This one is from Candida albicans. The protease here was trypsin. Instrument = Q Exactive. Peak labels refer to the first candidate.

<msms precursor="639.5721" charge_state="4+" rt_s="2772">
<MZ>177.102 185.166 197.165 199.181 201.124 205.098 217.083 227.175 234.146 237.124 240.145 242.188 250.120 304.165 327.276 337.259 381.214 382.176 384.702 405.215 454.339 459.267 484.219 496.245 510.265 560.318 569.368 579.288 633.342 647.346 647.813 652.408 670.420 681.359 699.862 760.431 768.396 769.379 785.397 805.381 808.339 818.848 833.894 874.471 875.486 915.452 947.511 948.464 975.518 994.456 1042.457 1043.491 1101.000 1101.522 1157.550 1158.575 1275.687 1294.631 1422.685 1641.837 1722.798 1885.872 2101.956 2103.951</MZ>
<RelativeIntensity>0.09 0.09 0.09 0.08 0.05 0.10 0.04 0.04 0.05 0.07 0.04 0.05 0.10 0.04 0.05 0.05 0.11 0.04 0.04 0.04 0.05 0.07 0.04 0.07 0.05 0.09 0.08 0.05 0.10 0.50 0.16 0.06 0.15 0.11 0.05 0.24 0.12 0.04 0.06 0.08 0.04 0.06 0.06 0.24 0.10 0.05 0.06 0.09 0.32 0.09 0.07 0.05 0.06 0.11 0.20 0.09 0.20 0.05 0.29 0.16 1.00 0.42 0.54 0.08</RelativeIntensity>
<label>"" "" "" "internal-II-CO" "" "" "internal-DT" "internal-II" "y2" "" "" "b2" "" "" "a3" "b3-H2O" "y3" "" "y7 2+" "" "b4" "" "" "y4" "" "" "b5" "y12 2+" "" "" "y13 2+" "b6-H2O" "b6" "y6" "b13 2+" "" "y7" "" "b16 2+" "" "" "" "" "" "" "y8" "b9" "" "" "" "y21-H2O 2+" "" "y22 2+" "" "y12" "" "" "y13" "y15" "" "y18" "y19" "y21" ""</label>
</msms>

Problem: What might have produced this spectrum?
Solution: KIIVDTYGGWGAHGGGAFSGKDFSK
Probability: 0.99
Runners-up: none
Probable co-eluting peptide: GFVTNLSTGNLR (2+, m/z 639.84): 205.098 b2, 304.165 b3, 405.215 b4, 459.267 y4, 560.318 y5, 647.346 y6, 760.431 y7